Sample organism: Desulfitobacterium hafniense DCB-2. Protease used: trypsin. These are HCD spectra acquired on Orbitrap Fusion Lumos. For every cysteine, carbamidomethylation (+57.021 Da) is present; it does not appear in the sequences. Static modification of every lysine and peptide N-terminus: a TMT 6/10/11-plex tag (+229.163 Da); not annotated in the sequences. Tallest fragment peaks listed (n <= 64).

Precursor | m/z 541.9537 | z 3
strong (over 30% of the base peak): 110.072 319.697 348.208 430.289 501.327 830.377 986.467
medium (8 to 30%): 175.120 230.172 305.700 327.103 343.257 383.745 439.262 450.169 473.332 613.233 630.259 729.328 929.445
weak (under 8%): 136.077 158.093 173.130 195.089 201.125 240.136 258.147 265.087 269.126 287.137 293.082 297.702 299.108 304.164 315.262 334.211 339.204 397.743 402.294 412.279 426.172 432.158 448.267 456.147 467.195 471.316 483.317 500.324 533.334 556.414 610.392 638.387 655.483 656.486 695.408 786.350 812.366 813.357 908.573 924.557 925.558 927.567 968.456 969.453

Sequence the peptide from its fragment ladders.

The uncharged mass of the precursor at m/z 541.9537 (3+) is 1622.839 Da.

Start at 19.018 (water plus a proton) and follow the y series from the C-terminus:
y1 175.120: +156.102 = R
y2 304.164: +129.044 = E
y3 467.195: +163.031 = M(+31.99)
y4 630.259: +163.064 = Y
y5 729.328: +99.069 = V
y6 830.377: +101.049 = T
y7 929.445: +99.068 = V
y8 986.467: +57.022 = G
Delta mass, final y ion to intact peptide (MH+): 637.38 = a stretch that the mass alone does not identify

Reading from the N-terminal end, the b series starts at a proton (1.007):
b1 343.257: +342.250 = L/I with the terminal +229.16
b2 430.289: +87.032 = S
b3 501.327: +71.038 = A
b4 638.387: +137.060 = H
b5 695.408: +57.021 = G

LSAHGVTVYM(+31.99)ER, calculated mass 1622.829 Da, is the peptide that was matched. Caveat: nothing in these steps tells L from I.

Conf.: highly likely
Peak annotations: {"H immonium": 110.07, "Y immonium": 136.08, "y1-NH3": 158.09, "internal VT-CO": 173.13, "y1": 175.12, "internal HG": 195.09, "internal VT": 201.13, "whole tag": 230.17, "internal GVT-H2O": 240.14, "internal GVT": 258.15, "internal M(+31.99)E-CO": 265.09, "y2-NH3": 287.14, "internal M(+31.99)E": 293.08, "internal YM(+31.99)-CO": 299.11, "y2": 304.16, "a1": 315.26, "b4^2": 319.70, "internal YM(+31.99)": 327.10, "b5-H2O^2": 339.20, "b1": 343.26, "b5^2": 348.21, "b6^2": 397.74, "a2": 402.29, "b2-H2O": 412.28, "internal VYM(+31.99)": 426.17, "b2": 430.29, "b7-H2O^2": 439.26, "b7^2": 448.27, "y3-NH3": 450.17, "internal YM(+31.99)E": 456.15, "y3": 467.20, "a3": 473.33, "b3-H2O": 483.32, "b3": 501.33, "a4": 610.39, "y4-NH3": 613.23, "y4": 630.26, "b4": 638.39, "b5": 695.41, "y5": 729.33, "y6-H2O": 812.37, "y6-NH3": 813.36, "y6": 830.38, "y7": 929.45, "y8-H2O": 968.46, "y8-H2O+i": 969.45, "y8": 986.47}